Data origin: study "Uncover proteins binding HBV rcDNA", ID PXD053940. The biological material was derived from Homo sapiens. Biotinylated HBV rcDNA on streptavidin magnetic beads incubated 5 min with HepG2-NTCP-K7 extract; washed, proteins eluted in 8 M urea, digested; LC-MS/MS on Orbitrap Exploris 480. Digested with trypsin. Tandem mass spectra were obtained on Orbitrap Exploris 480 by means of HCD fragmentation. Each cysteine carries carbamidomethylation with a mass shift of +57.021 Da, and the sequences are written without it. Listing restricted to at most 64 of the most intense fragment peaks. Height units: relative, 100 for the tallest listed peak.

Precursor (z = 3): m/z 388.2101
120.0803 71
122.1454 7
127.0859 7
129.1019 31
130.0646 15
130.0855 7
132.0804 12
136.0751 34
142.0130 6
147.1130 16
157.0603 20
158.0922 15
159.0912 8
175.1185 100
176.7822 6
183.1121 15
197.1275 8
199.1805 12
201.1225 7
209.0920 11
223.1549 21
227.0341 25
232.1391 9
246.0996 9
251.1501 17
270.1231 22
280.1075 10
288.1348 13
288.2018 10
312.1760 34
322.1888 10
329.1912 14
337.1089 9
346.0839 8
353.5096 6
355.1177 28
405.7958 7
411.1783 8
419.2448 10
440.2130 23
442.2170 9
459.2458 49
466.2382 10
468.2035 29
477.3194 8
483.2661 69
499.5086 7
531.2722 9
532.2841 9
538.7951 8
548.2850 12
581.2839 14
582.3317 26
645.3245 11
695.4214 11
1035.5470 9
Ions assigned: 175.1185 [y1] | 232.1391 [y2] | 329.1912 [y3] | 483.2661 [y5] | 582.3317 [y6] | 695.4214 [y7] | 355.1177 [b3] | 468.2035 [b4] | 581.2839 [b5] | 466.2382 [b9 2+] | 158.0922 [y1-NH3] | 337.1089 [b3-H2O] | 411.1783 [internal CHL]
First choice: GCHLLVAT[Dehydrated]PGR
Confidence in the match: high, 85%
Modifications: dehydration on T8; Chemical formula: C50H83N17O13S; Explained intensity: 34%; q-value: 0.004; Neutral mass: 1161.608 Da; Order not fixed by the main ion series: G1-H3, A7-T8